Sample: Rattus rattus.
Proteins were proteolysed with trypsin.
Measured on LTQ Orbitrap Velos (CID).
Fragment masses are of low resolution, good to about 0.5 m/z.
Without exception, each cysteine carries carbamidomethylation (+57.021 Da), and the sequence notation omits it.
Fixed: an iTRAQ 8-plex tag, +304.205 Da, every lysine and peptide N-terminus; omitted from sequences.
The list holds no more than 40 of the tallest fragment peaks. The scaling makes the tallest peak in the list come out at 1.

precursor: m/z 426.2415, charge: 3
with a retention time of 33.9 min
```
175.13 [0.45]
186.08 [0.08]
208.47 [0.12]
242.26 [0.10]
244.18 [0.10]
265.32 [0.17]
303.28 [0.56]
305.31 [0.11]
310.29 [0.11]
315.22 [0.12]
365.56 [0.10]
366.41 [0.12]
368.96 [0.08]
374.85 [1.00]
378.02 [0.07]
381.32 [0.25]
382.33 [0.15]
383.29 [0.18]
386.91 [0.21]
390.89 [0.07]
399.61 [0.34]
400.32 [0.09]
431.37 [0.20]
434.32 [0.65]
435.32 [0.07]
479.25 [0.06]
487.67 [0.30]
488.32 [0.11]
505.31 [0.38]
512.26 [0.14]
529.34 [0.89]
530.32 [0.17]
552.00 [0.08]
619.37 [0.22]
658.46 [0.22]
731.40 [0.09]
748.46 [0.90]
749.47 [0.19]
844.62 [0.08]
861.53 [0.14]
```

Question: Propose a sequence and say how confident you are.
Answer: EANEILQR, probability 99%

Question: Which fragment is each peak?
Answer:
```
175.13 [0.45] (y1+)
186.08 [0.08] (?)
208.47 [0.12] (?)
242.26 [0.10] (?)
244.18 [0.10] (?)
265.32 [0.17] (y4++)
303.28 [0.56] (y2+)
305.31 [0.11] (?)
310.29 [0.11] (?)
315.22 [0.12] (?)
365.56 [0.10] (?)
366.41 [0.12] (?)
368.96 [0.08] (?)
374.85 [1.00] (b4++)
378.02 [0.07] (y6-H2O++)
381.32 [0.25] (?)
382.33 [0.15] (?)
383.29 [0.18] (?)
386.91 [0.21] (y6++)
390.89 [0.07] (?)
399.61 [0.34] (?)
400.32 [0.09] (?)
431.37 [0.20] (b5++)
434.32 [0.65] (b1+)
435.32 [0.07] (b1+ iso1)
479.25 [0.06] (?)
487.67 [0.30] (b6++)
488.32 [0.11] (?)
505.31 [0.38] (b2+)
512.26 [0.14] (?)
529.34 [0.89] (y4+)
530.32 [0.17] (y4+ iso1)
552.00 [0.08] (b7++)
619.37 [0.22] (b3+)
658.46 [0.22] (y5+)
731.40 [0.09] (b4-NH3+)
748.46 [0.90] (b4+)
749.47 [0.19] (b4+ iso1)
844.62 [0.08] (b5-NH3+)
861.53 [0.14] (b5+)
```

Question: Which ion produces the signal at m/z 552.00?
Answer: mz=552.00; ion=b7++; description=the first 7 residues (EANEILQ), charge 2+

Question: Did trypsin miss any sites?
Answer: None.

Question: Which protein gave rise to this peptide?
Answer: Inosine-5'-monophosphate dehydrogenase 1 (Impdh1, D3ZLZ7, Rattus norvegicus), residues 196 to 203; the same sequence is also encoded elsewhere (other genes: 1).